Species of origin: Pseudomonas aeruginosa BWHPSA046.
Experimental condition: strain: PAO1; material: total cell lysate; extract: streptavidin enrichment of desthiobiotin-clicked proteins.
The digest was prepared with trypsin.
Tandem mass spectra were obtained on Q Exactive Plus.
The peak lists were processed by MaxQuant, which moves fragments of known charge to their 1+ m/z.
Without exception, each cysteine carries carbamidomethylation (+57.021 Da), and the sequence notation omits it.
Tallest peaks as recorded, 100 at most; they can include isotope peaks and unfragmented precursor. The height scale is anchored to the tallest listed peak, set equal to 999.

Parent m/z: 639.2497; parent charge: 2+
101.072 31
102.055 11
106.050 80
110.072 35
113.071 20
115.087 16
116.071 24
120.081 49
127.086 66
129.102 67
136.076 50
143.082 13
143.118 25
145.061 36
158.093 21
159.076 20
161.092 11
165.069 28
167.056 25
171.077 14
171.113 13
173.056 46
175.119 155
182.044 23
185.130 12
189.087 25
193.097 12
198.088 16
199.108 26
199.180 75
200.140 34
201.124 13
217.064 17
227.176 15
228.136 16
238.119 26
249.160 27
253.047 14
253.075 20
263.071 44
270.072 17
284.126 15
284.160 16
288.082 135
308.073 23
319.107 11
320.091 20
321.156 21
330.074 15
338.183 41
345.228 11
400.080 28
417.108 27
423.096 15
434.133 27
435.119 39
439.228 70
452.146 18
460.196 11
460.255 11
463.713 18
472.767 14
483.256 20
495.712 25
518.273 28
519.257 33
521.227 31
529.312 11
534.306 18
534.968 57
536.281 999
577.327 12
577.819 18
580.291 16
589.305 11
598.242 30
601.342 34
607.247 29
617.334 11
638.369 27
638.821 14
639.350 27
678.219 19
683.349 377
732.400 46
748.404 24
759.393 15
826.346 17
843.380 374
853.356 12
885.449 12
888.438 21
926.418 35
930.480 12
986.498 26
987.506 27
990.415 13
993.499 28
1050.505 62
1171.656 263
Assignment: DGDM(ox)CFPTYR
Confidence: 99%
Other possibilities: none found
Elemental formula: C53H76N14O19S2; Precursor mass error: -0.3 ppm; Matched intensity: 60%; Cleavages seen: 8 of 9; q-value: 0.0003; Organism: Pseudomonas aeruginosa
Marked peaks: 120.081: Imm-F; 136.076: Imm-Y; 145.061: a2; 158.093: y1-NH3; 171.113: int(PT-CO); 173.056: b2; 175.119: y1; 199.108: int(PT); 263.071: int(DM(ox)); 270.072: b3-H2O; 288.082: b3; 308.073: int(M(ox)C); 320.091: int(GDM(ox)); 321.156: y2-NH3; 338.183: y2; 417.108: b4-H2O; 423.096: int(DM(ox)C); 435.119: b4; 439.228: y3; 463.713: y7-CH4SO 2+; 495.712: y7 2+; 518.273: y4-H2O; 519.257: y4-NH3; 536.281: y4; 607.247: prec-CH4SO 2+; 678.219: b6-CH4SO; 683.349: y5; 826.346: y6-NH3; 843.380: y6; 926.418: y7-CH4SO; 990.415: y7